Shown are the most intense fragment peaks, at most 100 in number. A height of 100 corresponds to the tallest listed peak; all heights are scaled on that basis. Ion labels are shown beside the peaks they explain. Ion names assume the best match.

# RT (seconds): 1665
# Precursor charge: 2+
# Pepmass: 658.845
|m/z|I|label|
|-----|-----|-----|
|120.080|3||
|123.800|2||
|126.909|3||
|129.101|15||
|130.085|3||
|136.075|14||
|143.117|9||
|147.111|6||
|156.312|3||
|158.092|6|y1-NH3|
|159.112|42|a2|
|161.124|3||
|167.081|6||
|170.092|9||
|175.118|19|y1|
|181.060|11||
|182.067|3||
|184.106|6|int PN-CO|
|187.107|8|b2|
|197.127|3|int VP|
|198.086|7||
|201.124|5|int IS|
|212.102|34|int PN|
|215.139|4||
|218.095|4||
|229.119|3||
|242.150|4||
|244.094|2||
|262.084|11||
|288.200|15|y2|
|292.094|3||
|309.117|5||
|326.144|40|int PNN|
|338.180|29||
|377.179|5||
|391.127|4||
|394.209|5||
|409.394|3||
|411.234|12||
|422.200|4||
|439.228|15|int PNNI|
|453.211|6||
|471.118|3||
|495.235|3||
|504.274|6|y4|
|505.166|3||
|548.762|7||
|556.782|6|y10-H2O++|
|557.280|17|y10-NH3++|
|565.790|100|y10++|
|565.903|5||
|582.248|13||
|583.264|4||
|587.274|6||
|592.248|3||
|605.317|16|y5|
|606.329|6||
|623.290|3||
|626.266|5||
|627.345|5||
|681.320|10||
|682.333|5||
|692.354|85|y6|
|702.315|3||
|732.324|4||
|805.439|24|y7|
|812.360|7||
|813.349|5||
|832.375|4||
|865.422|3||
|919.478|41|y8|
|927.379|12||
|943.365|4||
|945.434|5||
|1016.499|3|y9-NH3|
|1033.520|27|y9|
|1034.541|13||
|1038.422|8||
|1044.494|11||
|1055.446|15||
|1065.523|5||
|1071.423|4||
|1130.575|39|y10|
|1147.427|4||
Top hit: SVPNNISTSELR
Certainty: confident
Lower-ranked matches: nothing close
PTMs: none
Theoretical neutral mass: 1315.6732 Da
Cleavages seen: 9 of 11
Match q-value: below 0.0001
Source protein: Pharyngeal muscle protein 2 (phm-2, O62203)
Position in protein: 655-666
Order taken from the database: S1-V2, S9-E10

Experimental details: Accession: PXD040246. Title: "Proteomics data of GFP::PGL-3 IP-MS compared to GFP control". Species: Caenorhabditis elegans. Recorded for this sample: material: embryos; treatment: heat stress (26 °C); extract: GFP-Trap immunoprecipitation. Protein cleavage by trypsin. How were the spectra acquired? On Orbitrap Exploris 480, using HCD.